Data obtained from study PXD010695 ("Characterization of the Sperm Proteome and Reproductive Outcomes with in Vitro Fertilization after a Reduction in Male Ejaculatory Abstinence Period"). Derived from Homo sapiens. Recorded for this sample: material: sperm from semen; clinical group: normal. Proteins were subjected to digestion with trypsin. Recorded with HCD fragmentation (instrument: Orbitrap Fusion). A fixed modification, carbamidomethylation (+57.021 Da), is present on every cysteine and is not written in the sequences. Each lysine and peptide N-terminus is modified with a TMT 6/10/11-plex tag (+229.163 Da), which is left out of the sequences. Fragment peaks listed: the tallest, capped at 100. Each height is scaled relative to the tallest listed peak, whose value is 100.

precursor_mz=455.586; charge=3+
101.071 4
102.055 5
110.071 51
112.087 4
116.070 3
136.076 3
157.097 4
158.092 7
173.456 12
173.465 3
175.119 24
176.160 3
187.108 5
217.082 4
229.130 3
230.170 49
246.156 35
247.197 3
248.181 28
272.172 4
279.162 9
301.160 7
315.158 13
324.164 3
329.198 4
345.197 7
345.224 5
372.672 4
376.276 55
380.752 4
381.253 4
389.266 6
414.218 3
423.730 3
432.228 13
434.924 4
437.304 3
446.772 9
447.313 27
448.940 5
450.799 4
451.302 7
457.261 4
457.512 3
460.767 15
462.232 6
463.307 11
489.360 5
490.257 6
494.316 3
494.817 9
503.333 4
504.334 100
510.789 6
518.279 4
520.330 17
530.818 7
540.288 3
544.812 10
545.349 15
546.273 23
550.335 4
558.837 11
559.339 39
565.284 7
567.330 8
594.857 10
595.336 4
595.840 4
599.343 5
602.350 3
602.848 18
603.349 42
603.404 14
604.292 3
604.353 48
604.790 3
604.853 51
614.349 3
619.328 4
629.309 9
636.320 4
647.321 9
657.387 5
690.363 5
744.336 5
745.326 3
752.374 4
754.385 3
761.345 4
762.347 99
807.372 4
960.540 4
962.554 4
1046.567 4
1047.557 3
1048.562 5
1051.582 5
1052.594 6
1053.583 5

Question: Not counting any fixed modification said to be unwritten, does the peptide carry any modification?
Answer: No, none.

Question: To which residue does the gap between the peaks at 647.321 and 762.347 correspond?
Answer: With a residue mass of 115.027, aspartate (D) matches the gap of 115.026.

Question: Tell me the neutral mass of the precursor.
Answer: Multiplying (m/z − 1.00728) by 3 gives a neutral mass of 1363.736 Da.

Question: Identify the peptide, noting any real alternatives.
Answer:
1. DSNTDVGAK, firm, 99%

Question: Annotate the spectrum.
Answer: 230.170 [whole tag] | 345.197 [b1] | 376.276 [y1] | 414.218 [b2-H2O] | 432.228 [b2] | 447.313 [y2] | 504.334 [y3] | 518.279 [a3] | 546.273 [b3] | 603.404 [y4] | 619.328 [a4] | 629.309 [b4-H2O] | 647.321 [b4] | 744.336 [b5-H2O] | 745.326 [b5-NH3] | 762.347 [b5]

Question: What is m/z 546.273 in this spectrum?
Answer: Peak at m/z 546.273, assigned b3: the first 3 residues (DSN), charge 1+.